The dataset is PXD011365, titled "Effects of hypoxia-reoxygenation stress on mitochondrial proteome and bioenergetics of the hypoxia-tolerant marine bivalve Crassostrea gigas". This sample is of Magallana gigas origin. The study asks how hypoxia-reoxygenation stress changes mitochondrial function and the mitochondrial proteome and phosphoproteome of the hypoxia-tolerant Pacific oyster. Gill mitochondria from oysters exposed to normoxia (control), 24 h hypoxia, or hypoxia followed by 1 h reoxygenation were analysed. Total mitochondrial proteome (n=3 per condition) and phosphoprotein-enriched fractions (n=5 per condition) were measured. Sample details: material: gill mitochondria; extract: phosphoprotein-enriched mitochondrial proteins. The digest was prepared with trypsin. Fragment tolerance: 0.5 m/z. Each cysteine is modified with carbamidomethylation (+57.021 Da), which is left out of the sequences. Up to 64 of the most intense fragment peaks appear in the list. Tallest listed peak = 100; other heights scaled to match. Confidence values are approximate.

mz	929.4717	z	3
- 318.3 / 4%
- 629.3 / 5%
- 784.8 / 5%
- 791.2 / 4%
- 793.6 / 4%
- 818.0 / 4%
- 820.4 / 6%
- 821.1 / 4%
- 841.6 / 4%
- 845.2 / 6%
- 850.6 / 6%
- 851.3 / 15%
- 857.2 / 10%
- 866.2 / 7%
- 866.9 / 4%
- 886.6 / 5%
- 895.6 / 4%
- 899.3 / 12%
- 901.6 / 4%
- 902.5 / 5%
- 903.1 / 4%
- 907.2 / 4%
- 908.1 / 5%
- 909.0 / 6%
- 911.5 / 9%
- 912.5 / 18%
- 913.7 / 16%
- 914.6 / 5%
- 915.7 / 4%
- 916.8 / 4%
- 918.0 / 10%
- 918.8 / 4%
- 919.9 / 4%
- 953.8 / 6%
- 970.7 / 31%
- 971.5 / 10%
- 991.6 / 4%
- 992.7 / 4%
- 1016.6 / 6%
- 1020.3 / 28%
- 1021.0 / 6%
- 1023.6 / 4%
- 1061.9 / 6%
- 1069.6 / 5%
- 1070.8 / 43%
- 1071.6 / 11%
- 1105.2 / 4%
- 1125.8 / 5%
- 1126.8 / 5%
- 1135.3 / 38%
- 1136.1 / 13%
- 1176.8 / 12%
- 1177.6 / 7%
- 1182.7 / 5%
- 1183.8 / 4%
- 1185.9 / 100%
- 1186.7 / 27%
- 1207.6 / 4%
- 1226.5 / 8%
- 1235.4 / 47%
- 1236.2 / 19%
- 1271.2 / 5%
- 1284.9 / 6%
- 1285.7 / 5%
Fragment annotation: 886.6 [y7], 1023.6 [y8 +H], 820.4 [y14^2], 970.7 [y16^2 +NW], 1020.3 [y17^2 +V], 1070.8 [y18^2 +T], 1135.3 [y19^2 +E], 1185.9 [y20^2 +T], 1235.4 [y21^2 +V], 1284.9 [y22^2 +V], 857.2 [y22^3], 318.3 [b3 +FAV], 1176.8 [y20-H2O^2], 629.3 [b6-H2O], 1226.5 [y21-H2O^2 or y21-NH3^2]
Interpretation: FAVVTETVNWDTLTADHPWLLTEK
Conf.: 90%
Modified residues: none
Formula: C129H192N30O39
Monoisotopic mass: 2785.3963 Da
Bond coverage: 10 of 23
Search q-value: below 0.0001